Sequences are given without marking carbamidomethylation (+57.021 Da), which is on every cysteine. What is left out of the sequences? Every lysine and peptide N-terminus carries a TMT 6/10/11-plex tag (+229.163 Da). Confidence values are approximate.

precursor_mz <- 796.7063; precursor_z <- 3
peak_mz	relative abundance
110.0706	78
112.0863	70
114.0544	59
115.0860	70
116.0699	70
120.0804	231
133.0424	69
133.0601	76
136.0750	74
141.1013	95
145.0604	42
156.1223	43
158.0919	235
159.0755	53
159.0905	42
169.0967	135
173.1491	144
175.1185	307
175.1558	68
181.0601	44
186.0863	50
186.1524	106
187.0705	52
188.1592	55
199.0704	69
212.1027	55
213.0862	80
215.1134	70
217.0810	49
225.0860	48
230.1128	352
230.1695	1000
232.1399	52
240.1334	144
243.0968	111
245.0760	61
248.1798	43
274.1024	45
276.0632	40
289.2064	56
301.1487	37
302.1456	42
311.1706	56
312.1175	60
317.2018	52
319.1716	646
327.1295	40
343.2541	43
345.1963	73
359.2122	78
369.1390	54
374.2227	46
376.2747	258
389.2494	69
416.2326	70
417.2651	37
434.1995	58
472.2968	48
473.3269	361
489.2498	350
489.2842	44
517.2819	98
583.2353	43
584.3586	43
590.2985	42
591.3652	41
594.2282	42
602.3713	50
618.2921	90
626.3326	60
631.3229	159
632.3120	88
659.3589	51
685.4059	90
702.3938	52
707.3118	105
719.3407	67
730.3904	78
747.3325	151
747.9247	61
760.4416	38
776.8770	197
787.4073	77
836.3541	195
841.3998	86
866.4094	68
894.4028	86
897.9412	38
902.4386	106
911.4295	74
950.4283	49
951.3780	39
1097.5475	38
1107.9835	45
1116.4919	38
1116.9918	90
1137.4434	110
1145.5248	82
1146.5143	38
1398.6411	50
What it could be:
#1 SGDEEFKGEDELCDSGR | 99%
Formula: C92[13C]8H156N24[15N]2O39S | Theoretical neutral mass: 2387.0953 Da | Precursor error: +0.7 ppm | Share of listed intensity explained: 48% | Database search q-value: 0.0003 | Source protein: A-kinase anchor protein 8 (AKAP8, O43823)
Identified fragments:
mz,ion
112.0863,R-NH3 immonium
120.0804,F immonium
133.0424,C(cam) immonium
158.0919,y1-NH3
175.1185,y1
215.1134,y2-NH3
230.1695,whole tag
232.1399,y2
289.2064,a1
302.1456,y3-NH3
317.2018,b1
319.1716,y3
374.2227,b2
434.1995,y4
489.2498,b3
590.2985,a4
594.2282,y5
618.2921,b4
626.3326,b7++
659.3589,internal KGED
707.3118,y6
719.3407,a5
747.3325,b5
776.8770,b10++
836.3541,y7
841.3998,b11++
866.4094,a6
894.4028,b6
897.9412,b12++
950.4283,y14++
951.3780,y8
1137.4434,y10

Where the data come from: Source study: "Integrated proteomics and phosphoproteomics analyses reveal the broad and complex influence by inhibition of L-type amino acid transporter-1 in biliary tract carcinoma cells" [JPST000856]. Sampled organism(s): Homo sapiens. Recorded for this sample: strain: HuCCT1; material: biliary tract cancer cells; extract: whole proteome. Proteins were subjected to digestion with trypsin. For these measurements the instrument was Q Exactive.